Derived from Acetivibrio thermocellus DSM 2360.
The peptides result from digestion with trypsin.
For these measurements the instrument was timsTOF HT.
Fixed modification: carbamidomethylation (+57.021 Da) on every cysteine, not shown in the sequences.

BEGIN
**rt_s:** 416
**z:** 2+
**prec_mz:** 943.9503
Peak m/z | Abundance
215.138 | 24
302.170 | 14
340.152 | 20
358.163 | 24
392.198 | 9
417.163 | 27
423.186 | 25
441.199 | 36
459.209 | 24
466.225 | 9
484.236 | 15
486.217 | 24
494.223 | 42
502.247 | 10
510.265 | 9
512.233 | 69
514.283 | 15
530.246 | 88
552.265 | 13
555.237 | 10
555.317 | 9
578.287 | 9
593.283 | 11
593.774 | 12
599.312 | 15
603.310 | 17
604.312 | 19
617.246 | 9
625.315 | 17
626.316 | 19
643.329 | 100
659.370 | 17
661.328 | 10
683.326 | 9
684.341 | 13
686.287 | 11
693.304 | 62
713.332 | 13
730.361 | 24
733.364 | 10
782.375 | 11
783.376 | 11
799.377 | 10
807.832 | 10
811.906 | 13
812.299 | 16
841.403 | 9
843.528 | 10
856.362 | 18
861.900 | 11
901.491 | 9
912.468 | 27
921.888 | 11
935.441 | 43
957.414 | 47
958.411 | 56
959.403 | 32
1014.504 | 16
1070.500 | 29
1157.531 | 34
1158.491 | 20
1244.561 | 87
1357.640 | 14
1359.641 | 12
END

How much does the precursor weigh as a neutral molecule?
1885.886 Da, i.e. (m/z − 1.00728) × 2.

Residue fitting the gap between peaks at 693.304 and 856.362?
The observed gap, 163.058, agrees with the residue mass of tyrosine (Y), 163.063.

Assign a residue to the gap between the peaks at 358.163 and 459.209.
Observed difference: 101.046. Matching residue: threonine (T). Residue mass: 101.048.

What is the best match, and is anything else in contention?
EIDTAISSITYDSNETK - almost certain

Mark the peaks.
643.329  b6
530.246  b5
1244.561  y11
512.233  b5-H2O
693.304  y6
958.411  y8 isotope
957.414  y8
935.441  precursor-NH3 2+
441.199  b4-H2O
1157.531  y10
1070.500  y9
912.468  b9-H2O
358.163  b3
215.138  a2
730.361  b7
459.209  b4
340.152  b3-H2O
856.362  y7
625.315  b6-H2O
1357.640  y12
302.170  int(SIT)
799.377  b8-H2O
502.247  a5

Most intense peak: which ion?
mz=643.329; ion=b6; description=the first 6 residues (EIDTAI), charge 1+

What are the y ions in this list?
y6, y7, y8, y9, y10, y11 and y12.

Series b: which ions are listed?
b3, b4, b5, b6 and b7.